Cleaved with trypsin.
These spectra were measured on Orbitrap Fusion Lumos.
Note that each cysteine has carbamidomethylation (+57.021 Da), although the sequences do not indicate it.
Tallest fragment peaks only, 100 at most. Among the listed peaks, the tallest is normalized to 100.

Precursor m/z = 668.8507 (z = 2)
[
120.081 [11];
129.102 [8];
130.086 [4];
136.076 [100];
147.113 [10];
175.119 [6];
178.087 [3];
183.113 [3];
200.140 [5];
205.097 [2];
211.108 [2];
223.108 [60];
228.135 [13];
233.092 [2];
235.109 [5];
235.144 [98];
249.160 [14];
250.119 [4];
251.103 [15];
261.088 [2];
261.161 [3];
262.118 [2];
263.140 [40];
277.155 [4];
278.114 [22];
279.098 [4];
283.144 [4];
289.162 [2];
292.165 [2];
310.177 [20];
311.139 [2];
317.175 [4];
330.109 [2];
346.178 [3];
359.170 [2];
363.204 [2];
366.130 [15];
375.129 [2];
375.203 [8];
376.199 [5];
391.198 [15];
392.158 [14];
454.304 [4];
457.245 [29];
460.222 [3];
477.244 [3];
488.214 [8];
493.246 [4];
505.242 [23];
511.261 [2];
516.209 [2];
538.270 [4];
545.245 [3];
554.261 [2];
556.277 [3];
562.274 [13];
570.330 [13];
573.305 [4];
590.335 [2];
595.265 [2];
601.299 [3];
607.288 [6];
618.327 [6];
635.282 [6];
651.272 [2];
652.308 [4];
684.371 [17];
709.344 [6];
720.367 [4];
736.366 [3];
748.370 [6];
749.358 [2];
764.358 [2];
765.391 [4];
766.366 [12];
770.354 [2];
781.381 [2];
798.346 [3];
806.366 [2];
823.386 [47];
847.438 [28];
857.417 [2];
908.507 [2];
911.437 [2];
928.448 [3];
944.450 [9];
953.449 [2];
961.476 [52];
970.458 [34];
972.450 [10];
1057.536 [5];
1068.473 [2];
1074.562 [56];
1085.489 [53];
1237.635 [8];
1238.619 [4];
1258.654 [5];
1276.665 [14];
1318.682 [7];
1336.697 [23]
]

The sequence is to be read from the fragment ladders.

The precursor, m/z 668.8507 with charge state 2+, has neutral mass 1335.687 Da.

From a start of water plus a proton (19.018), the y ions read from the C-terminal end:
y1 147.113: +128.095 = K
y2 310.177: +163.064 = Y
y3 457.245: +147.068 = F
y4 570.330: +113.085 = L/I
y5 684.371: +114.041 = N
y6 847.438: +163.067 = Y
y7 961.476: +114.038 = N
y8 1074.562: +113.086 = L/I
y9 1237.635: +163.073 = Y
Step from the last y ion to MH+: 99.06 = V

Assigned peptide VYLNYNLFYK, theoretical mass 1335.686 Da. Note that the steps do not separate L from I.

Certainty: almost certain
Fragment matches: y1 147.11; y2 310.18; y3 457.25; y4 570.33; y5 684.37; y6 847.44; y7 961.48; y8 1074.56; y9 1237.64; b2 263.14; y1-H2O 129.10; y1-NH3 130.09; y2-H2O 292.17; y7-NH3 944.45; y8-NH3 1057.54; b6-H2O 749.36; a2 235.14; p 1336.70; internal LN-CO 200.14; internal LN 228.14; internal YL-CO 249.16; internal NY-CO 250.12; internal LF 261.16; internal YL 277.16; internal NY 278.11; internal FY-CO 283.14; internal FY 311.14; internal NLF 375.20; internal YLN 391.20; internal NYN 392.16; internal LNYN 505.24; internal YNLF 538.27; internal YLNY 554.26; imm. F 120.08; imm. Y 136.08
Probable co-eluting peptide: SYDFGGFWSNR [z=2] - y1 175.12; b2 251.10; y2 289.16; b3 366.13; y4 562.27; y5 709.34; y6 766.37; y7 823.39; y8 970.46; y9 1085.49